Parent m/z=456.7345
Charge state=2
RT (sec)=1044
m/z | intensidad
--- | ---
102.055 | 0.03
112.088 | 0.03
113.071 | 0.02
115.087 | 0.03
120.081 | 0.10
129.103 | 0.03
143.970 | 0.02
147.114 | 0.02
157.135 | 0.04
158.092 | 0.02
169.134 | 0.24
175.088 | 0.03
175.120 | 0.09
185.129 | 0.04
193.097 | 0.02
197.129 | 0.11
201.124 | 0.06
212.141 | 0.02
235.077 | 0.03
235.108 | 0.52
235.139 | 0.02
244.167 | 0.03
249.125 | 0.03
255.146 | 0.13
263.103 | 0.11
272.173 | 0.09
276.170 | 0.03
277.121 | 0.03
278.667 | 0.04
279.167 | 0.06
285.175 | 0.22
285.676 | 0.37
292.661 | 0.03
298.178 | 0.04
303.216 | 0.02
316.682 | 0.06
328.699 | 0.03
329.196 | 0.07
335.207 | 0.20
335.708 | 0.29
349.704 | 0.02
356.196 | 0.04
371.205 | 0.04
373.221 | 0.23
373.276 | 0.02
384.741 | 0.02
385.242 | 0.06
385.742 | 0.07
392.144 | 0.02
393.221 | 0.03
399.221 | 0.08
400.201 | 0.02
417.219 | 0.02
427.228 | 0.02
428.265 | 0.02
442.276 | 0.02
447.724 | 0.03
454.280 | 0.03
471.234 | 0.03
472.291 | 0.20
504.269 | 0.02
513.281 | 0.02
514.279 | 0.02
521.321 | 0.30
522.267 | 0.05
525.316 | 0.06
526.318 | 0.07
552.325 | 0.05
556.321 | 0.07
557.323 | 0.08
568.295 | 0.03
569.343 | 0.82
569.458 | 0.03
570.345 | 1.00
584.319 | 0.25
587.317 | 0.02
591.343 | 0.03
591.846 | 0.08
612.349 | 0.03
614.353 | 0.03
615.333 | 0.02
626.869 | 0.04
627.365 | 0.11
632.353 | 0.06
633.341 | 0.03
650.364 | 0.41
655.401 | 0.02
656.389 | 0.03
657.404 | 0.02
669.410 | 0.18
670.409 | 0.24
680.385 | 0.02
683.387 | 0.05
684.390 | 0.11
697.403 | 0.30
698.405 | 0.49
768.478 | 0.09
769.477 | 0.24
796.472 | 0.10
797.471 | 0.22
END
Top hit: DFEFARK, 0.90
Modified residues: none | Formula: C42H61N11O12 | Bond coverage: 5 of 6 | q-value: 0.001 | Residues whose order the peaks leave open: F4-A5
Assigned peaks: 102.055 [Imm-E]; 112.088 [Imm-R-NH3]; 120.081 [Imm-F]; 129.103 [y1-H2O]; 147.114 [y1]; 235.108 [a2]; 263.103 [b2]; 303.216 [y2]; 316.682 [y5-H2O++]; 392.144 [b3]; 399.221 [y6++]; 447.724 [parent-H2O++]; 521.321 [y4]; 632.353 [y5-H2O]; 633.341 [y5-NH3]; 650.364 [y5]

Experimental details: The sample derives from Desulfofundulus sp. TPOSR. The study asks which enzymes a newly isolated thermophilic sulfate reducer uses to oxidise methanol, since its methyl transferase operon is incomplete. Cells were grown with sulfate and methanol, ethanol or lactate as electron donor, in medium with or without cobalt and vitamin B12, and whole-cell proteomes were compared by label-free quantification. Sample details: strain: TPOSR (DSM 110707); genome: GCF_011393055.1; material: cells; treatment: lactate (20 mM) as electron donor; time: mid-exponential phase. Proteins were subjected to digestion with trypsin. The instrument in this experiment was Orbitrap Exploris 480; ions were fragmented by HCD.